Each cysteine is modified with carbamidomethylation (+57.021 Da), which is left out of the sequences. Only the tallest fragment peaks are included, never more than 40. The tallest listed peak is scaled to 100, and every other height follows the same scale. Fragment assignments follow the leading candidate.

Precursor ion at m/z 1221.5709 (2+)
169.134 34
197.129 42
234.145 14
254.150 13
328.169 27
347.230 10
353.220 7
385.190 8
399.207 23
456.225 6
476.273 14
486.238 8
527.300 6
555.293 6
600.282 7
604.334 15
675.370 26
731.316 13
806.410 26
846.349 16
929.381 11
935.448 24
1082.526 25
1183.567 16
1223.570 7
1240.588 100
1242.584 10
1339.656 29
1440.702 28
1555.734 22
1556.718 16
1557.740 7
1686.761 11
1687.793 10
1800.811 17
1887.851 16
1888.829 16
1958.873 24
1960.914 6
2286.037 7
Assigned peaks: y2 +SK at 234.15 | y3 +L at 347.23 | y4 +E at 476.27 | y5 +Q at 604.33 | y6 +A at 675.37 | y7 +M at 806.41 | y8 +E at 935.45 | y9 +F at 1082.53 | y10 +T at 1183.57 | y11 +G at 1240.59 | y12 +V at 1339.66 | y13 +T at 1440.70 | y14 +D at 1555.73 | y15 +M at 1686.76 | y16 +N at 1800.81 | y17 +S at 1887.85 | y18 +A at 1958.87 | y21 +PVM at 2286.04 | b3 +GVP at 254.15 | b4 +V at 353.22 | b6 +MA at 555.29 | y11-NH3 at 1223.57 | a6 at 527.30 | internal VP-CO at 169.13 | internal VP at 197.13 | internal PVM at 328.17 | internal PVMA at 399.21 | internal PVMAS at 486.24 | internal PVMASN at 600.28
Match: GVPVMASNMDTVGTFEMAQELSK
How sure: confident, 99%
Elemental formula: C103H168N26O36S3
Monoisotopic mass: 2441.1277 Da
Mass error: -0.2 ppm
Explained intensity: 84%
Bond coverage: 20 of 22
From protein: GMP reductase (LOC113494314, A0A7E5VJD3)
Position in protein: 47-69
Species: Trichoplusia ni
Neutral mass: 2441.127 Da
Residues whose order the peaks leave open: G1-V2, S22-K23

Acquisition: The study covers Spodoptera frugiperda and Trichoplusia ni. Sample details: strain: High Five; material: cells; extract: tryptic peptides, high pH reversed-phase prefractionated; method: MaxQuant Andromeda peak list, HCD FTMS. Enzyme: trypsin. Note that fragments of known charge are reported as if singly charged.